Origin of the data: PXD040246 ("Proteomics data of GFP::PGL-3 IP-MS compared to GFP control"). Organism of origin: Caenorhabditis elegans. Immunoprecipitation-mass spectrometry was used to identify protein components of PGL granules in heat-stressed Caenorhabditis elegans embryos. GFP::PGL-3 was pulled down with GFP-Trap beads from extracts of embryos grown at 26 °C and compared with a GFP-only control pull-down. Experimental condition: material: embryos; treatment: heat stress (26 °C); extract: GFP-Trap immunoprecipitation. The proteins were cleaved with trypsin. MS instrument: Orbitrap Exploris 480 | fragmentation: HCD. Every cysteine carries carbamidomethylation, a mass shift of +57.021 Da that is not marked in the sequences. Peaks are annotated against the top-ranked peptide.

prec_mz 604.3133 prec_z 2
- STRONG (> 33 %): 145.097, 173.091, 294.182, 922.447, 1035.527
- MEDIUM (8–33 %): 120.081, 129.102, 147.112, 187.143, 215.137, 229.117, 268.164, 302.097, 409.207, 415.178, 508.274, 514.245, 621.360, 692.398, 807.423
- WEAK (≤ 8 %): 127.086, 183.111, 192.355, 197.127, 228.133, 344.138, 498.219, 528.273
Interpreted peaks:
  147.112 y1 +K
  294.182 y2 +F
  409.207 y3 +D
  508.274 y4 +V
  621.360 y5 +L
  692.398 y6 +A
  807.423 y7 +D
  922.447 y8 +D
  1035.527 y9 +I
  173.091 b2 +AT
  129.102 y1-H2O
  268.164 b3-H2O
  498.219 b5-H2O
  145.097 a2
  187.143 internal TI-CO
  197.127 internal TI-H2O
  215.137 internal TI
  229.117 internal ID
  302.097 internal DDA
  415.178 internal IDDA
  120.081 imm(F)
Top hit: ATIDDALVDFK
Probability: 0.99
Other contenders: -
Formula: C54H86N12O19
Monoisotopic mass: 1206.6132 Da
Share of listed intensity explained: 92%
Cleavages seen: 9 of 10
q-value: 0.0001
Protein: Regulator of microtubule dynamics protein 1 (rmd-1, P34560)
Species: Caenorhabditis elegans
Neutral mass: 1206.612 Da